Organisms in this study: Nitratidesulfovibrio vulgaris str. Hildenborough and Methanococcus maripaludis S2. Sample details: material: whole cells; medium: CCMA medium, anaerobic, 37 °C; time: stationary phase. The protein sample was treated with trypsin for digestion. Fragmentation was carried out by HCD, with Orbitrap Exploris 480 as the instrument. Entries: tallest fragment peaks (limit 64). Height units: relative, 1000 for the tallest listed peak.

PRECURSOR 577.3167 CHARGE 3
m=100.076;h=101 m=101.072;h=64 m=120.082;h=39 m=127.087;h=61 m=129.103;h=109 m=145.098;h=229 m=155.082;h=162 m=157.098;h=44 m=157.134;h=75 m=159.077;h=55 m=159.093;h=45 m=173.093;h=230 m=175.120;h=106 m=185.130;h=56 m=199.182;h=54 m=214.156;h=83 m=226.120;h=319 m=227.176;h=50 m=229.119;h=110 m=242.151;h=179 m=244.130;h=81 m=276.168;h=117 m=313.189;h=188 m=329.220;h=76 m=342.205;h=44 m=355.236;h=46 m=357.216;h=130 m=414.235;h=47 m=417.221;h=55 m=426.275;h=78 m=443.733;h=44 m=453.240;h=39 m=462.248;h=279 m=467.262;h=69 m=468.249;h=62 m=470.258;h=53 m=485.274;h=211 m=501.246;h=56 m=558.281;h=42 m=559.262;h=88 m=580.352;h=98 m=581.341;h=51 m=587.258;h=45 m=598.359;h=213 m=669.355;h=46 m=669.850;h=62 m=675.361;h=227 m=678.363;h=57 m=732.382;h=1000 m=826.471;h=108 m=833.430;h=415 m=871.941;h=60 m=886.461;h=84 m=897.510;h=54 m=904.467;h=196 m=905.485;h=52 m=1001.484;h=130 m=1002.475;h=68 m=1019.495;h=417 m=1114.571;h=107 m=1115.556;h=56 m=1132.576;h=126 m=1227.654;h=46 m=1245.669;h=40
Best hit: ATALQILDATGVNWTR [0.99]
Modifications: none
Formula: C76H124N22O24
Monoisotopic mass: 1728.9159 Da
Intensity explained: 92%
Backbone bonds with an ion: 13 of 15
From protein: Small ribosomal subunit protein uS13 (rpsM, Q72CF7)
Position in protein: 28-43
Measured neutral mass: 1728.928 Da
Order not fixed by the main ion series: A1-T2, V12-N13
Matched peaks: {"imm. Q": 101.072, "internal GV-28": 129.103, "a2": 145.098, "b2-18": 155.082, "internal GV": 157.098, "internal AL-28": 157.134, "internal TG": 159.077, "imm. W": 159.093, "b2": 173.093, "y1": 175.120, "internal AL": 185.130, "internal IL-28": 199.182, "internal LQ-28": 214.156, "b3-18": 226.120, "internal IL": 227.176, "internal LD": 229.119, "internal LQ": 242.151, "b3": 244.130, "y2": 276.168, "internal ALQ": 313.189, "a4": 329.220, "internal ILD": 342.205, "internal LQI": 355.236, "b4": 357.216, "internal TALQ": 414.235, "y7^2": 417.221, "internal ALQI": 426.275, "y8-18^2": 443.733, "y3": 462.248, "b5-18": 467.262, "b5-17": 468.249, "b5": 485.274, "y9-18^2": 501.246, "y4-18": 558.281, "y4-17": 559.262, "b6-18": 580.352, "b6": 598.359, "y5": 675.361, "y12-18^2": 678.363, "y6": 732.382, "b8": 826.471, "y7": 833.430, "y8-18": 886.461, "b9": 897.510, "y8": 904.467, "y9-18": 1001.484, "y9-17": 1002.475, "y9": 1019.495, "y10-18": 1114.571, "y10-17": 1115.556, "y10": 1132.576, "y11-18": 1227.654, "y11": 1245.669}